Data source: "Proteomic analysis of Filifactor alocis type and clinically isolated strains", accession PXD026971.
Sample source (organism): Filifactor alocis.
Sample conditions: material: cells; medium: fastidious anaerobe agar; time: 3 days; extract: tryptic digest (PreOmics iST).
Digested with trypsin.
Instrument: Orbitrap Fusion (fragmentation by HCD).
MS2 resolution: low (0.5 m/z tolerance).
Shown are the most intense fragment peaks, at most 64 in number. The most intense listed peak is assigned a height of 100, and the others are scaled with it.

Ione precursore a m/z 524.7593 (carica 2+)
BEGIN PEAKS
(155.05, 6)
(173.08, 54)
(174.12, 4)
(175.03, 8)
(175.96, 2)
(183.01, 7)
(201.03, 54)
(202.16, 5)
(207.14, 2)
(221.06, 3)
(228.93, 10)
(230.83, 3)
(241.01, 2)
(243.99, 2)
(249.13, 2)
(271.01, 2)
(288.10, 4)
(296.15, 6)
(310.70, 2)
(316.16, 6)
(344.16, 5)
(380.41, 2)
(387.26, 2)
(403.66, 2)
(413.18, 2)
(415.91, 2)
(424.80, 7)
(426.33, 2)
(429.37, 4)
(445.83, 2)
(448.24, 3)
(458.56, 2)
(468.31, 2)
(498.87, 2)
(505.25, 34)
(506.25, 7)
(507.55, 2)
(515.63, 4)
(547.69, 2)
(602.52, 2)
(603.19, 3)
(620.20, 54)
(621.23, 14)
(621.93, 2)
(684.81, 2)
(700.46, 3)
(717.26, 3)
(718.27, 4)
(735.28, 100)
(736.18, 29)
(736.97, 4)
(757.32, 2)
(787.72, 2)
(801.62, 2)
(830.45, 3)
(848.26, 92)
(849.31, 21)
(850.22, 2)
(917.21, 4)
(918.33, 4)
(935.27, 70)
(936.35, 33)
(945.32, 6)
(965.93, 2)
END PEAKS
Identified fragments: 175.03 is y1; 288.10 is y2; 448.24 is y3; 505.25 is y4; 620.20 is y5; 310.70 is y5 2+; 735.28 is y6; 848.26 is y7; 424.80 is y7 2+; 935.27 is y8; 201.03 is b2; 271.01 is y2-NH3; 603.19 is y5-NH3; 717.26 is y6-H2O; 718.27 is y6-NH3; 918.33 is y8-NH3; 183.01 is b2-H2O; 296.15 is b3-H2O; 173.08 is a2; 515.63 is prec-H2O 2+; 506.25 is y4 isotope; 621.23 is y5 isotope; 736.18 is y6 isotope; 849.31 is y7 isotope; 936.35 is y8 isotope
Sequence: LSLDDGC(cam)LR
Confidence: very high, 99%
Runners-up: none
Modified residues: carbamidomethylation on C7
Monoisotopic mass: 1047.5019 Da
Bonds covered: 8 of 8
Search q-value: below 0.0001
Organism: Filifactor alocis
Neutral mass: 1047.504 Da